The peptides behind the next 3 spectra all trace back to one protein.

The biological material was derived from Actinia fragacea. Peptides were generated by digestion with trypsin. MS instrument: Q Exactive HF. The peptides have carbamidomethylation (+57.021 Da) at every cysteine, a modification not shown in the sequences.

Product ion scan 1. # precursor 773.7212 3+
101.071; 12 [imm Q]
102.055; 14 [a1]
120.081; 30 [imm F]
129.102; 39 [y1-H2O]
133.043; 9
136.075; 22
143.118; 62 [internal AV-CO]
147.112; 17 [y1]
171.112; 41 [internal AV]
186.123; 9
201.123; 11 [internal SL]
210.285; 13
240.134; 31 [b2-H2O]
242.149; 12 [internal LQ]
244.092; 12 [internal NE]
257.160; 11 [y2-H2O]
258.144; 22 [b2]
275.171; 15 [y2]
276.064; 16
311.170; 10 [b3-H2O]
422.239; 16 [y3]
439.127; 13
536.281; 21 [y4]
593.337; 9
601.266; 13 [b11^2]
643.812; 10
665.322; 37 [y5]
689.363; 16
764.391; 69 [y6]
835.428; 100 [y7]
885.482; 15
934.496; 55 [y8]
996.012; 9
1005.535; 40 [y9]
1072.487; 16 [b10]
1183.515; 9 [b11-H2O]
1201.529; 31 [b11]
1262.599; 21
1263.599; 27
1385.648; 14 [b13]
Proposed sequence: EKASLQNEGDELAVAVENFQK
Certainty: 99%

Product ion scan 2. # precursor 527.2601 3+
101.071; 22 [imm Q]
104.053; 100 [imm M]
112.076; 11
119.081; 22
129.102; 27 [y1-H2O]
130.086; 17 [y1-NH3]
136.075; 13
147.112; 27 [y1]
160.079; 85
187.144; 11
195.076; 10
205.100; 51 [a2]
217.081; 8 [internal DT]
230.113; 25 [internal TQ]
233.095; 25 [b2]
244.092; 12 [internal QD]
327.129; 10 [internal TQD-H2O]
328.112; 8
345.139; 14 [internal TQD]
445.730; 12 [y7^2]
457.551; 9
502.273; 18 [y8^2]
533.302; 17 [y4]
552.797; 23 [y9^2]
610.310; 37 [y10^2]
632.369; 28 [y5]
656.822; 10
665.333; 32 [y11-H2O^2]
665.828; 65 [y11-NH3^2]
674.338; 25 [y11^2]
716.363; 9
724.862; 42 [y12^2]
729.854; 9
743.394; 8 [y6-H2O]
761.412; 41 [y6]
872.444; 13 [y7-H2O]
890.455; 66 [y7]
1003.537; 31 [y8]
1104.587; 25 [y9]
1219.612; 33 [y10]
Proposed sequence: MTQDTLEEVRTEK
Certainty: 99%

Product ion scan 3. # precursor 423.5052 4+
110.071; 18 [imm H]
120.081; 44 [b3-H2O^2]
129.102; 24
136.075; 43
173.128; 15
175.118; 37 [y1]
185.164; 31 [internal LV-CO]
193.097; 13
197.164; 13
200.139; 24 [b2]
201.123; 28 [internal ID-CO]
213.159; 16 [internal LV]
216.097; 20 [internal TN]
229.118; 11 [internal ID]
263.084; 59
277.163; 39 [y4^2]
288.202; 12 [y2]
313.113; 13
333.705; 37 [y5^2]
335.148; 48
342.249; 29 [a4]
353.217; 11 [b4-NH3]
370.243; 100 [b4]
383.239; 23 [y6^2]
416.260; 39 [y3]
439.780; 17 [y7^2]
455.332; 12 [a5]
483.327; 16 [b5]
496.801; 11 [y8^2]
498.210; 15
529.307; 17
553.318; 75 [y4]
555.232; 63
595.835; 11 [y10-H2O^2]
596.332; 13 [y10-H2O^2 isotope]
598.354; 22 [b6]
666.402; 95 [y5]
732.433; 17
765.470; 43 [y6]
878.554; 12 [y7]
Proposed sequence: KAGIIDTNLVLHQLR
Certainty: 99%

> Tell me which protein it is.
Myosin heavy chain, striated muscle-like isoform X1 (LOC116299520, A0A6P8IE54, Actinia tenebrosa).